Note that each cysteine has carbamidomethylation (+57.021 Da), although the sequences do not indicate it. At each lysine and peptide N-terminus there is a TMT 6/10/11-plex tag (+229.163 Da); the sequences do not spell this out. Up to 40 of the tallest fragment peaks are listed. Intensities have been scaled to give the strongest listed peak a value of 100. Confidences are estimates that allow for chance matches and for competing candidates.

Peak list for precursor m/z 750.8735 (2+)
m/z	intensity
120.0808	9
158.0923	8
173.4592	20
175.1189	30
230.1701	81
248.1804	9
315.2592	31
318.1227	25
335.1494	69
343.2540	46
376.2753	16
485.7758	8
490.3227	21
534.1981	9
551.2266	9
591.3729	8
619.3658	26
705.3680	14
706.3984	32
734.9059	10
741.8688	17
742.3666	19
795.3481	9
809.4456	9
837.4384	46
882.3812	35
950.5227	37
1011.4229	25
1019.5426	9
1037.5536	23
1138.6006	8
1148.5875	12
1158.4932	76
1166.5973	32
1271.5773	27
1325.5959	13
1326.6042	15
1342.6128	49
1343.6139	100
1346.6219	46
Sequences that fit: {"LFESMLSECR": 0.99}
Modifications: only the fixed ones; Explained intensity: 70%; Bond coverage: 9 of 9; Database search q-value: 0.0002; Precursor neutral mass: 1499.732 Da
Peak labels:
175.1189 y1
335.1494 y2
551.2266 y4
795.3481 y6
882.3812 y7
1011.4229 y8
1158.4932 y9
343.2540 b1
490.3227 b2
619.3658 b3
706.3984 b4
837.4384 b5
950.5227 b6
1037.5536 b7
1166.5973 b8
158.0923 y1-17
318.1227 y2-17
534.1981 y4-17
1019.5426 b7-18
1148.5875 b8-18
315.2592 a1
591.3729 a3
809.4456 a5
1138.6006 a8
741.8688 precursor-18^2
742.3666 precursor-17^2
120.0808 F immonium
230.1701 tag ion

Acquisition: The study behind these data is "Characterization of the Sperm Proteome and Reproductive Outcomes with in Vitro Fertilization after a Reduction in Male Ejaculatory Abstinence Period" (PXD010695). Source species: Homo sapiens. Recorded for this sample: material: sperm from semen; clinical group: normal. Proteolysis: trypsin. Tandem mass spectra were obtained on Orbitrap Fusion by means of HCD fragmentation.